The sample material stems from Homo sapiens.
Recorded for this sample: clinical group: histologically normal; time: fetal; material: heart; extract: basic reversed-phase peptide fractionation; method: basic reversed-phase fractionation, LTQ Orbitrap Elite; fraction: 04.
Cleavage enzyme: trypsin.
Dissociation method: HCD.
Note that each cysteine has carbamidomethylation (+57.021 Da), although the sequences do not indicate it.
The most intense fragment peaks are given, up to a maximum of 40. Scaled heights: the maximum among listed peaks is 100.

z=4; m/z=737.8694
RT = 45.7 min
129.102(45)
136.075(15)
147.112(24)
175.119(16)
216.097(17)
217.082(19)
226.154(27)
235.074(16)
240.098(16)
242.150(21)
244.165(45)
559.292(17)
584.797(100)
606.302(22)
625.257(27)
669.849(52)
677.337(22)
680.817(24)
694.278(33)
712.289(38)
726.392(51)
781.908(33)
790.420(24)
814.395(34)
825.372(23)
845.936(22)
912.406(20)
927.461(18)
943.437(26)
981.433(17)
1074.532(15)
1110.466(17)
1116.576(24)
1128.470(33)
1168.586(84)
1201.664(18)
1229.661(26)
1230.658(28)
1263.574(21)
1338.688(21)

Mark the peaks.
  175.12 y1
  217.08 int. ES
  226.15 int. PK
  242.15 int. LQ
  584.80 y10²⁺
  606.30 y5
  625.26 b6
  669.85 y12²⁺
  677.34 y6
  694.28 b7-H2O
  712.29 b7
  726.39 y13²⁺
  781.91 y14-NH3²⁺
  790.42 y14²⁺
  814.40 y7
  825.37 b8
  845.94 y15-NH3²⁺
  912.41 b9
  943.44 y8
  981.43 b10-H2O
  1110.47 b11-H2O
  1128.47 b11
  1168.59 y10
  1338.69 y12

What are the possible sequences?
HSVDGESLSSELQQLGLPKEHAASLCR
Certainty: secure, 99%

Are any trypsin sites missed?
The sequence shows 1: after K19.

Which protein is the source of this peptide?
COMM domain-containing protein 4 (COMMD4, Q9H0A8), residues 82 to 108.